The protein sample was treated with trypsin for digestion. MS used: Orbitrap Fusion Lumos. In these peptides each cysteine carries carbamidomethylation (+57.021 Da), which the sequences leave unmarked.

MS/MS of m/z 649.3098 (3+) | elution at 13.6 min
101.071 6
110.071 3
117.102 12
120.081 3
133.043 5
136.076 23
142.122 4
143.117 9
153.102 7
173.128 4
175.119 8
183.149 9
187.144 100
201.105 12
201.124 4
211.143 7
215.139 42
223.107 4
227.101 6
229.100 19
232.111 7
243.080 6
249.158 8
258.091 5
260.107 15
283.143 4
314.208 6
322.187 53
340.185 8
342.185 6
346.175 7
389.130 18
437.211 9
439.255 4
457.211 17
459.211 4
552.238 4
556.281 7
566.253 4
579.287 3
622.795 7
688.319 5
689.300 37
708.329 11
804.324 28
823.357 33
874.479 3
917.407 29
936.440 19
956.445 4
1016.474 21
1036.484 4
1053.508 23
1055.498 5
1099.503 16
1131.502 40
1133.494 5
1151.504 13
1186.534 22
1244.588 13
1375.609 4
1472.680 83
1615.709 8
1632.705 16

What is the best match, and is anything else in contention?
TIVCPMIDVIDHDDFR
Certainty: 99%
Other possibilities: n/a

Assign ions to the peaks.
187.144 = a2 | 1472.680 = y12 | 322.187 = y2 | 215.139 = b2 | 1131.502 = y9 | 689.300 = y5 | 917.407 = y7 | 804.324 = y6 | 1016.474 = y8 | 229.100 = internal PM | 389.130 = internal CPM | 457.211 = internal PMID | 1632.705 = y13 | 260.107 = internal VC | 1244.588 = y10 | 201.105 = internal PM-CO | 437.211 = y3 | 175.119 = y1 | 232.111 = internal VC-CO | 556.281 = internal PMIDV | 622.795 = y10^2 | 314.208 = b3 | 342.185 = internal PMI | 133.043 = imm(C(cam)) | 688.319 = y11^2 | 258.091 = internal CP | 552.238 = y4 | 459.211 = y7^2 | 1375.609 = y11 | 566.253 = y9^2 | 120.081 = imm(F) | 110.071 = imm(H)

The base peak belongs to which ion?
m/z 187.144 is identified as a2, representing the first 2 residues (TI), charge 1+, minus CO.

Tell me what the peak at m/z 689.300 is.
m/z 689.300 represents y5, namely the last 5 residues (HDDFR), charge 1+.

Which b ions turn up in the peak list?
b2 and b3.